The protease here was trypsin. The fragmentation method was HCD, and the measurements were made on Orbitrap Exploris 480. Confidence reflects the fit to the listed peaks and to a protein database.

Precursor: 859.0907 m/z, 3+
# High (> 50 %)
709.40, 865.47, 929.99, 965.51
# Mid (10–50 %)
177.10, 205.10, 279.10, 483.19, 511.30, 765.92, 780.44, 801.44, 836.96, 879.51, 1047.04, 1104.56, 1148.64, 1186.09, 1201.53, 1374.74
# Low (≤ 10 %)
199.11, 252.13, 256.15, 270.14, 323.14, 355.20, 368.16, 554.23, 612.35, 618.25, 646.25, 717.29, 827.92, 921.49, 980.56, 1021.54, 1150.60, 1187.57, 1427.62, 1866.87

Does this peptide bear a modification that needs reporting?
Modifications to report: none.

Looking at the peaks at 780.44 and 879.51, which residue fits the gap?
Taking the difference yields 99.07, in agreement with valine (V), residue mass 99.07.

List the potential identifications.
GFYDYAEGAARPEPATVAPTPAPAR
Estimated confidence: very high, 99%

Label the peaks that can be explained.
177.10 → a2
199.11 → internal-PT
205.10 → b2
252.13 → internal-PAT-18
256.15 → y5(2+)
270.14 → internal-PAT
279.10 → internal-YD
355.20 → y7(2+)
368.16 → b3
483.19 → b4
511.30 → y5
612.35 → y6
618.25 → a5
646.25 → b5
709.40 → y7
717.29 → b6
765.92 → y15(2+)
780.44 → y8
801.44 → y16(2+)
836.96 → y17(2+)
865.47 → y18(2+)
879.51 → y9
929.99 → y19(2+)
965.51 → y20(2+)
980.56 → y10
1047.04 → y21(2+)
1104.56 → y22(2+)
1148.64 → y12
1186.09 → y23(2+)
1201.53 → b11
1374.74 → y14
1427.62 → b13
1866.87 → b18

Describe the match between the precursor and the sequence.
The error is 0.0 ppm relative to the theoretical m/z of 859.0907.

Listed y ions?
y5, y6, y7, y8, y9, y10, y12, y14, y15, y16, y17, y18, y19, y20, y21, y22 and y23.

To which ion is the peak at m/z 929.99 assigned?
Identity of m/z 929.99: y19(2+) - the last 19 residues (EGAARPEPATVAPTPAPAR), charge 2+.

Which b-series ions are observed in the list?
b2, b3, b4, b5, b6, b11, b13 and b18.